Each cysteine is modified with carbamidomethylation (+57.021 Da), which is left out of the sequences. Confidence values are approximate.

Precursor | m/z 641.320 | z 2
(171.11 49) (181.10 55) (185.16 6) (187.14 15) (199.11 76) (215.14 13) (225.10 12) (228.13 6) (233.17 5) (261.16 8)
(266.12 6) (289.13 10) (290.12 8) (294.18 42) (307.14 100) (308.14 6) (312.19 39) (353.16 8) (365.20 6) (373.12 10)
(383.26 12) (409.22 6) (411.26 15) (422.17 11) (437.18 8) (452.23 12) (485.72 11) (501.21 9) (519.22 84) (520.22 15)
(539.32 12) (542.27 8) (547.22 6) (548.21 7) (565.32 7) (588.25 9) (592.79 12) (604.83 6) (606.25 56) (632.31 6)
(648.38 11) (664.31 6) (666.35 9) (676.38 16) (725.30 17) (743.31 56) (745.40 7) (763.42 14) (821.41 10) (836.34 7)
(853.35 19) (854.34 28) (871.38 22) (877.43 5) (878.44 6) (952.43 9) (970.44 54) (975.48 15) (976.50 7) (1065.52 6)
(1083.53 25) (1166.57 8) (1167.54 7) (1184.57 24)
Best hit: PTIVQHSPDCK
Conf.: high, 99%
Modified residues: only the fixed ones
Chemical formula: C54H88N16O18S
Theoretical neutral mass: 1280.6183 Da
Share of listed intensity explained: 87%
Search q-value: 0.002
Precursor neutral mass: 1280.625 Da
Cleavage: one end was not made by the enzyme
Interpreted peaks:
- 171.11: a2
- 181.10: b2-H2O
- 187.14: internal-TI-CO
- 199.11: b2
- 215.14: internal-TI
- 225.10: internal-HS
- 228.13: internal-VQ
- 266.12: internal-QH
- 289.13: y2-H2O
- 290.12: y2-NH3
- 294.18: b3-H2O
- 307.14: y2
- 312.19: b3
- 353.16: internal-QHS
- 365.20: internal-VQH
- 373.12: internal-PDC
- 383.26: a4
- 411.26: b4
- 422.17: y3
- 437.18: internal-HSPD
- 452.23: internal-VQHS
- 485.72: y8²⁺
- 501.21: y4-H2O
- 519.22: y4
- 539.32: b5
- 542.27: y9²⁺
- 588.25: y5-H2O
- 592.79: y10²⁺
- 606.25: y5
- 632.31: parent-H2O²⁺
- 676.38: b6
- 725.30: y6-H2O
- 743.31: y6
- 745.40: b7-H2O
- 763.42: b7
- 854.34: y7-NH3
- 871.38: y7
- 952.43: y8-H2O
- 970.44: y8
- 975.48: b9
- 1065.52: y9-H2O
- 1083.53: y9
- 1166.57: y10-H2O
- 1167.54: y10-NH3
- 1184.57: y10

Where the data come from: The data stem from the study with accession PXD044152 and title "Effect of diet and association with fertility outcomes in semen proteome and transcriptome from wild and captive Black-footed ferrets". The biological material was derived from Mustela nigripes. Sample conditions: material: semen (pooled by diet group); method: C18 nanoLC 60 min, Orbitrap Exploris 480, data-dependent acquisition. Cleaved with trypsin.